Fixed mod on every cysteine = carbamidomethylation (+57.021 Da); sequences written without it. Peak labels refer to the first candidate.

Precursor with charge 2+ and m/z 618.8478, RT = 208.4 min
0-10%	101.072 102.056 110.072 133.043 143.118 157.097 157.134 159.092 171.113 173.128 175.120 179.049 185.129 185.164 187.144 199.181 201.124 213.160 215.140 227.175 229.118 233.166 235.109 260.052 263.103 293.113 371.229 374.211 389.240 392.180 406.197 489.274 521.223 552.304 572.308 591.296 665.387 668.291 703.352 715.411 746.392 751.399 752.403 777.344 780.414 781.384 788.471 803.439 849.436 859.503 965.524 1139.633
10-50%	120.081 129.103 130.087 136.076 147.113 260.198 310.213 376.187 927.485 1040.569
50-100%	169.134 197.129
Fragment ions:
147.113: y(1)
260.198: y(2)
389.240: y(3)
552.304: y(4)
665.387: y(5)
780.414: y(6)
927.485: y(7)
1040.569: y(8)
1139.633: y(9)
197.129: b(2)
310.213: b(3)
572.308: b(5)
129.103: y(1)-H2O
130.087: y(1)-NH3
371.229: y(3)-H2O
169.134: a(2)
185.164: internal VL-CO
201.124: internal DI-CO
213.160: internal VL
229.118: internal DI
235.109: internal FD-CO
263.103: internal FD
293.113: internal YE
376.187: internal LFD
392.180: internal DIY
406.197: internal IYE
489.274: internal LFDI
521.223: internal DIYE
102.056: imm(E)
120.081: imm(F)
136.076: imm(Y)
Call: PVLFDIYEIK
Match probability: 0.99
PTMs: none
Elemental formula: C61H93N11O16
Intensity explained: 76%
Cleavages seen: 9 of 9

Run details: The sample under study is from Homo sapiens. The fragments were produced by HCD.